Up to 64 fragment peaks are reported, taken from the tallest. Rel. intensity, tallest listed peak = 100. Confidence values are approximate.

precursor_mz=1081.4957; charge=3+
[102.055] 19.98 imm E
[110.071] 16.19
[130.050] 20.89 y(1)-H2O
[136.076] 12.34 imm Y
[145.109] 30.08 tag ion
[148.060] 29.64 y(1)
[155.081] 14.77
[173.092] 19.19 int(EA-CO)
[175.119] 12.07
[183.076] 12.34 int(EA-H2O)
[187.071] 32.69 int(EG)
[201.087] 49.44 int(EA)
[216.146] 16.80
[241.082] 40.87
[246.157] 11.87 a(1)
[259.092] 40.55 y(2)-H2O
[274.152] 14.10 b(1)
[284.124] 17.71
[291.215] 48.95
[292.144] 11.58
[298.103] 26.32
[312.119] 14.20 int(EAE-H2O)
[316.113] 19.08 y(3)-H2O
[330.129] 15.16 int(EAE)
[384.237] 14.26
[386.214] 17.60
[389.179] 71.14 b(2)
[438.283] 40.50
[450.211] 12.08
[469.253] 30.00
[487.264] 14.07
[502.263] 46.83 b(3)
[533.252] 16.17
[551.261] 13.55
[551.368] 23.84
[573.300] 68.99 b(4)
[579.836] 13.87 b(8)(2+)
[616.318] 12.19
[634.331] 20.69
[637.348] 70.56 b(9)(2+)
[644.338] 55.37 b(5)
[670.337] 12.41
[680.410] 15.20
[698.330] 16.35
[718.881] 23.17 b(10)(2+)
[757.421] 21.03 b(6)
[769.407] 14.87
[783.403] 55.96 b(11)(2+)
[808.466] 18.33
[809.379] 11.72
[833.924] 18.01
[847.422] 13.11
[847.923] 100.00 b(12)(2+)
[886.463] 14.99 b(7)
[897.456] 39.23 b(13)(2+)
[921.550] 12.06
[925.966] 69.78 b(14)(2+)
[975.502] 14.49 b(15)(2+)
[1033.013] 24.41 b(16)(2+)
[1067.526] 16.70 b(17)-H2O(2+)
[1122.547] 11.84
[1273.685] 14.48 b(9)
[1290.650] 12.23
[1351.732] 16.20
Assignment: [+144.1021]-EDLAALEK[+144.1021]DYEEVGVDSVEAEAEEGEE
Certainty: 0.99
Monoisotopic mass: 3241.4765 Da; Explained intensity: 64%; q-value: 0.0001

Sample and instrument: The sample was prepared from Mus musculus. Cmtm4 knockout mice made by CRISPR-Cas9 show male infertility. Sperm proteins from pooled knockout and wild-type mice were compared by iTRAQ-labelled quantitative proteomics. Sample conditions: material: sperm; itraq mix: Cmtm4 knockout and wild type. Digestion of the proteins employed trypsin. The measurements were made on Q Exactive.